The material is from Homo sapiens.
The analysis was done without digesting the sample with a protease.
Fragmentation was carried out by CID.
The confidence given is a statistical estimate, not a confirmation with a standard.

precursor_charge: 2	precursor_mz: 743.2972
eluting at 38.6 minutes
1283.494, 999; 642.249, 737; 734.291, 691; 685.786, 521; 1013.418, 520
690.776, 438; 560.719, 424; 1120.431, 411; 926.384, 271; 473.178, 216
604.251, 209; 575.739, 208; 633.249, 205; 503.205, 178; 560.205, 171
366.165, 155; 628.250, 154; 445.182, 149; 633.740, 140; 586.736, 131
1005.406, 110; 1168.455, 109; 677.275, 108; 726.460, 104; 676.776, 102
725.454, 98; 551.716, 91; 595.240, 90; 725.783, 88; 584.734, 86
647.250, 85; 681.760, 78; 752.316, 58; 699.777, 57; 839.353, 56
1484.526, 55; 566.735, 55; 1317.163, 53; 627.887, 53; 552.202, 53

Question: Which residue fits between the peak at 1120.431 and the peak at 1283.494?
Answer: The spacing of 163.063 matches tyrosine (Y), whose residue mass is 163.063.

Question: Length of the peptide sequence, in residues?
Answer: Residues: 13.

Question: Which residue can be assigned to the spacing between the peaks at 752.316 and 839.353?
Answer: Taking the difference yields 87.037, in agreement with serine (S), residue mass 87.032.

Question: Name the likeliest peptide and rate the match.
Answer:
1. DYGHSSSRDDYPS - 99%

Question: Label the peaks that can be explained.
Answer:
m/z 366.165: y3
m/z 752.316: y6
m/z 839.353: y7
m/z 926.384: y8
m/z 1013.418: y9
m/z 575.739: y10++
m/z 604.251: y11++
m/z 685.786: y12++
m/z 473.178: b4
m/z 560.205: b5
m/z 647.250: b6
m/z 1005.406: b9
m/z 503.205: b9++
m/z 1120.431: b10
m/z 560.719: b10++
m/z 1283.494: b11
m/z 642.249: b11++
m/z 690.776: b12++
m/z 566.735: y10-H2O++
m/z 595.240: y11-H2O++
m/z 676.776: y12-H2O++
m/z 677.275: y12-NH3++
m/z 551.716: b10-H2O++
m/z 552.202: b10-NH3++
m/z 633.249: b11-H2O++
m/z 633.740: b11-NH3++
m/z 445.182: a4
m/z 734.291: precursor-H2O++

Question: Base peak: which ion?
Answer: The peak at m/z 1283.494 is the ion b11, which here means the first 11 residues (DYGHSSSRDDY), charge 1+.

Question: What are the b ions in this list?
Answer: b4, b5, b6, b9, b10, b11 and b12.